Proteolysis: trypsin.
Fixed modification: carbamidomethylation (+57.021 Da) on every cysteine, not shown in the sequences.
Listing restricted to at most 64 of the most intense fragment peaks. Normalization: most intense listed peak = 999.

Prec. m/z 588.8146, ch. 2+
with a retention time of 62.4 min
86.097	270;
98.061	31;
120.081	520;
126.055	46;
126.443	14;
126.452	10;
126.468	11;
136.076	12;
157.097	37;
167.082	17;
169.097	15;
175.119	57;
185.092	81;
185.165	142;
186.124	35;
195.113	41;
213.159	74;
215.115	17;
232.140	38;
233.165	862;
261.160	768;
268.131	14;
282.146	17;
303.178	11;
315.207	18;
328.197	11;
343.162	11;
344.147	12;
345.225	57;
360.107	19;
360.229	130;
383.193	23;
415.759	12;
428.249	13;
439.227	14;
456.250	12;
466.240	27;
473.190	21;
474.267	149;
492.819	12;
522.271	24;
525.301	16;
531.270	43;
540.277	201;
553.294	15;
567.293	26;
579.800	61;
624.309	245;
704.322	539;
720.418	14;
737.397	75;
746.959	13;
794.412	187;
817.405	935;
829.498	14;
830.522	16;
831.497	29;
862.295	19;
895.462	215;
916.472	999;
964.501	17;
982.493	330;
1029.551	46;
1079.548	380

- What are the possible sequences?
  FLVLDDEIGR
Confidence: 99%

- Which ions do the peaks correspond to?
  916.472 → y8
817.405 → y7
233.165 → a2
261.160 → b2
704.322 → y6
120.081 → imm(F)
86.097 → imm(L/I)
474.267 → y4
185.165 → internal LV-CO
360.229 → b3
213.159 → internal LV
175.119 → y1
345.225 → y3
1029.551 → y9
232.140 → y2
473.190 → internal LDDE
215.115 → y2-NH3
344.147 → y6-NH3²⁺
328.197 → y3-NH3

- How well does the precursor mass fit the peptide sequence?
  The theoretical value, m/z 588.8166, yields a relative error of -3.4 ppm.

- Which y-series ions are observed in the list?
  y1, y2, y3, y4, y6, y7, y8 and y9.